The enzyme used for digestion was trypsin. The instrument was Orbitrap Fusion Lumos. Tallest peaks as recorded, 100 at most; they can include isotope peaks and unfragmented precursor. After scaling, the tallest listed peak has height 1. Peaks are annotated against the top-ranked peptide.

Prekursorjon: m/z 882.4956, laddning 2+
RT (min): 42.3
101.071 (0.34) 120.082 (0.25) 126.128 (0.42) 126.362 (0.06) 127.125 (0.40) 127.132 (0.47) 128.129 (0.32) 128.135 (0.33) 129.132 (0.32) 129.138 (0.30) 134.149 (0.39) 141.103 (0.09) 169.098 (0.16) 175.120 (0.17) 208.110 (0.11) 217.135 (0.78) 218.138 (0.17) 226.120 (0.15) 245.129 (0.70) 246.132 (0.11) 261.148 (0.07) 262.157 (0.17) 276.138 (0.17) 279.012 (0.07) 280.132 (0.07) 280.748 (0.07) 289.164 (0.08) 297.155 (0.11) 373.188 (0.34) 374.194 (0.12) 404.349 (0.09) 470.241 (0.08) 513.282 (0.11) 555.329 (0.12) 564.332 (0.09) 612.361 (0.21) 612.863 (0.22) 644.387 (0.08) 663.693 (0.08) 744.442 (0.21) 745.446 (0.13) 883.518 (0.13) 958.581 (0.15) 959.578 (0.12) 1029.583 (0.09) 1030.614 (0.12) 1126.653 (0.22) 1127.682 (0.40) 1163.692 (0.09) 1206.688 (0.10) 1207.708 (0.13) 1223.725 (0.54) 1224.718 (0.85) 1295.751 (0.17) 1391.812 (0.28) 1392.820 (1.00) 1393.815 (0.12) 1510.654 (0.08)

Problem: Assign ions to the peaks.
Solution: 175.120: y1 +R; 744.442: y6; 958.581: y8 +TL; 1126.653: y10 +PA; 1223.725: y11 +P; 612.361: y11^2+; 1391.812: y13 +PA; 245.129: b2 +PF; 373.188: b3 +Q; 470.241: b4 +P; 513.282: y4-NH3; 555.329: y10-NH3^2+; 1206.688: y11-NH3; 217.135: a2; 297.155: QPA internal; 101.071: immonium Q; 120.082: immonium F; 218.138: a2 M+1; 246.132: b2 M+1; 374.194: b3 M+1; 612.863: y11^2+ M+1; 745.446: y6 M+1; 959.578: y8 M+1

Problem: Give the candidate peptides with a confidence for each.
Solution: PFQPAPPATLTLNQLR (very high, 99%)

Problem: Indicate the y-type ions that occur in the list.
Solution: y1, y6, y8, y10, y11 and y13.

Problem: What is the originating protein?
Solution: Epsin-1 (Epn1, Q80VP1), residues 518 to 533.

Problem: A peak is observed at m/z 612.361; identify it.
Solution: The signal at m/z 612.361 is annotated y11^2+: the last 11 residues (PPATLTLNQLR), charge 2+.